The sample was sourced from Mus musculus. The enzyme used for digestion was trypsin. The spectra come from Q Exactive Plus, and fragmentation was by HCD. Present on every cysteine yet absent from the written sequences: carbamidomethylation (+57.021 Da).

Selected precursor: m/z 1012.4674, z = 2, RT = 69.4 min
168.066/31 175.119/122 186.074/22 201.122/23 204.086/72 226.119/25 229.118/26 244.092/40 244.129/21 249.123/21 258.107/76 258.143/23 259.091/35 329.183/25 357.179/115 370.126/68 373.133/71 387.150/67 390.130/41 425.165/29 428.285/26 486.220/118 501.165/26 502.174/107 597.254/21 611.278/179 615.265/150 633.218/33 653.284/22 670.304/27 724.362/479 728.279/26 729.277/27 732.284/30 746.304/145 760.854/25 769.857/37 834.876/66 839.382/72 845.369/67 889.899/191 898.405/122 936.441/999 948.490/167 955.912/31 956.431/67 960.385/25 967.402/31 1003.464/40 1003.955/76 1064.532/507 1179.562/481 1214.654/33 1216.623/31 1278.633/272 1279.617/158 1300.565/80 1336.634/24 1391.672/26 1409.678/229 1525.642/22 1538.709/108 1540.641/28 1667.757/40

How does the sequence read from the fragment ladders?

The precursor, m/z 1012.4674 with charge state 2+, has neutral mass 2022.920 Da.

y ions, from the C-terminus, starting at water plus a proton (19.018):
y1 175.119: +156.101 = R
y? 611.278: +436.159 = an unread stretch
y? 724.362: +113.084 = L/I
y? 839.382: +115.020 = D
y? 936.441: +97.059 = P
y? 1064.532: +128.091 = K
y? 1179.562: +115.030 = D
y? 1278.633: +99.071 = V
y? 1409.678: +131.045 = M
y? 1538.709: +129.031 = E
y? 1667.757: +129.048 = E
The last y ion falls 356.17 short of MH+, which corresponds to an unread stretch

b series, N-terminal residue first, counted from a proton (1.007):
b2 229.118: +228.111 = possibly D + L/I, or E + V, or M + P (order not shown)
b3 357.179: +128.061 = Q
b4 486.220: +129.041 = E
b5 615.265: +129.045 = E
b6 746.304: +131.039 = M
b7 845.369: +99.065 = V
b8 960.385: +115.016 = D
b? 1300.565: +340.180 = an unread stretch

From these steps alone: (228.111 Da)QEEMVDKPDL(436.159 Da)R. Leu and Ile weigh the same, so both are written L.

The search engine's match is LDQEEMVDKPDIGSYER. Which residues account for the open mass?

Gap 228.111 -> LD (228.111)
Gap 436.159 -> GSYE (436.159)
Its calculated mass is 2022.920 Da, and the precursor gives 2022.920.

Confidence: 99%
Fragment ions:
| m/z | ion |
|---|---|
| 175.119 | y1 |
| 201.122 | a2 |
| 229.118 | b2 |
| 244.092 | int. DQ |
| 244.129 | int. DK |
| 258.107 | int. QE |
| 258.143 | int. IGS |
| 259.091 | int. EE |
| 329.183 | a3 |
| 357.179 | b3 |
| 373.133 | int. DQE |
| 387.150 | int. QEE |
| 390.130 | int. EEM |
| 486.220 | b4 |
| 502.174 | int. DQEE |
| 597.254 | b5-H2O |
| 611.278 | y5 |
| 615.265 | b5 |
| 724.362 | y6 |
| 728.279 | b6-H2O |
| 729.277 | b6-NH3 |
| 746.304 | b6 |
| 760.854 | y13-H2O^2+ |
| 769.857 | y13^2+ |
| 839.382 | y7 |
| 845.369 | b7 |
| 889.899 | y15-NH3^2+ |
| 898.405 | y15^2+ |
| 936.441 | y8 |
| 955.912 | y16^2+ |
| 960.385 | b8 |
| 1003.464 | precursor-H2O^2+ |
| 1003.955 | precursor-NH3^2+ |
| 1064.532 | y9 |
| 1179.562 | y10 |
| 1278.633 | y11 |
| 1300.565 | b11 |
| 1391.672 | y12-H2O |
| 1409.678 | y12 |
| 1538.709 | y13 |
| 1667.757 | y14 |